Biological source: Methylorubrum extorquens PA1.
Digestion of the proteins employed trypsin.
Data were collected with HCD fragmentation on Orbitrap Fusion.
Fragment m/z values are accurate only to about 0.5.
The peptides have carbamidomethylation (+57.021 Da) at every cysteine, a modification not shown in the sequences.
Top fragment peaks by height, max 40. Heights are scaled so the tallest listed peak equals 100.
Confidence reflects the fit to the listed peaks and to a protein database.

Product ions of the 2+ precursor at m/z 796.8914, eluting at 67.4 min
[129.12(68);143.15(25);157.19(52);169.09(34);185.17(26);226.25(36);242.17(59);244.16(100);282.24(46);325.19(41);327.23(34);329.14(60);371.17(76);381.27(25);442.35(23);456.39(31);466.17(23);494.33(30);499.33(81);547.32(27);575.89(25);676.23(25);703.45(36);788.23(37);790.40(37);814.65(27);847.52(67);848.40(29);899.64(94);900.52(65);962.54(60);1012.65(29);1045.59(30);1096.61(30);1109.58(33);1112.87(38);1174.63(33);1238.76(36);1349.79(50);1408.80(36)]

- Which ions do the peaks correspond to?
  a2 or y1-H2O 157.19
b2 185.17
b3 242.17
y3 329.14
y4 442.35
a5 456.39
y5 499.33
y13^2 676.23
y7 703.45
prec-H2O^2 788.23
y8 790.40
y9 847.52
y9 isotope 848.40
y10 962.54
y11 1109.58
y12 1238.76
y14 1408.80

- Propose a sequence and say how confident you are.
  AIGLEM[Oxidation]DGSGFGLGPR
Confidence in the match: 99%

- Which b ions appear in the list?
  b2 and b3.